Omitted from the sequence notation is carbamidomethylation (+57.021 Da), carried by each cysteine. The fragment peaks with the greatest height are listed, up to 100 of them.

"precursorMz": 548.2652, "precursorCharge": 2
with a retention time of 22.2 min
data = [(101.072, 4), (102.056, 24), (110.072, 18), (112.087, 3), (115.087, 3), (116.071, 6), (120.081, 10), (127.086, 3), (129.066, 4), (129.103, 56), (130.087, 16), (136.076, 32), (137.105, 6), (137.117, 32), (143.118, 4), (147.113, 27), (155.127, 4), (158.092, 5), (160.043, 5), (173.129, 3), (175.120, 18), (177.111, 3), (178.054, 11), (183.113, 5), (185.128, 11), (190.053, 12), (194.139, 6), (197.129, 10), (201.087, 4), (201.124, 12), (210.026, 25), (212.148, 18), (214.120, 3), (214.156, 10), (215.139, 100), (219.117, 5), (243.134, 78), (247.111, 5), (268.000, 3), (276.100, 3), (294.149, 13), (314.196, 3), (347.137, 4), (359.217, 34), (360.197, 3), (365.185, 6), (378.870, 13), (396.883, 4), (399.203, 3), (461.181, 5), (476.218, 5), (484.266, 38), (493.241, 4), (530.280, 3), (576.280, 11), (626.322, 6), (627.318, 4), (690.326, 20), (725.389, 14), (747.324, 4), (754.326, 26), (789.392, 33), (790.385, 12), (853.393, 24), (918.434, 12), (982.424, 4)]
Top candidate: LEVNM[+15.9949]QAM[+15.9949]K - very strong
Mods: oxidation on M5 and oxidation on M8 | Calculated mass: 1094.5100 Da | Error: +5.3 ppm | Intensity explained: 52% | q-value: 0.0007 | From protein: Myosin-10 (MYH10, P35580) | Location: 1565-1573 | Measured neutral mass: 1094.516 Da | Order taken from the database: N4-M5
Ions assigned: 147.113 is y1; 294.149 is y2; 365.185 is y3; 493.241 is y4; 754.326 is y6; 853.393 is y7; 982.424 is y8; 243.134 is b2; 129.103 is y1-H2O; 130.087 is y1-NH3; 476.218 is y4-NH3; 576.280 is y5-CH4SO; 690.326 is y6-CH4SO; 789.392 is y7-CH4SO; 918.434 is y8-CH4SO; 215.139 is a2; 347.137 is internal M[+15.9949]QA; 461.181 is internal NM[+15.9949]QA; 101.072 is immonium Q; 102.056 is immonium E

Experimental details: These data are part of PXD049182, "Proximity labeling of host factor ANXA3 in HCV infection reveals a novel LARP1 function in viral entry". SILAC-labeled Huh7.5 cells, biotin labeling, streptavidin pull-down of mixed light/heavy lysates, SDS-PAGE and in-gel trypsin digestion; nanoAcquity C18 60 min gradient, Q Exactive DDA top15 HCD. Proteins were digested with trypsin. The instrument in this experiment was Q Exactive; ions were fragmented by HCD.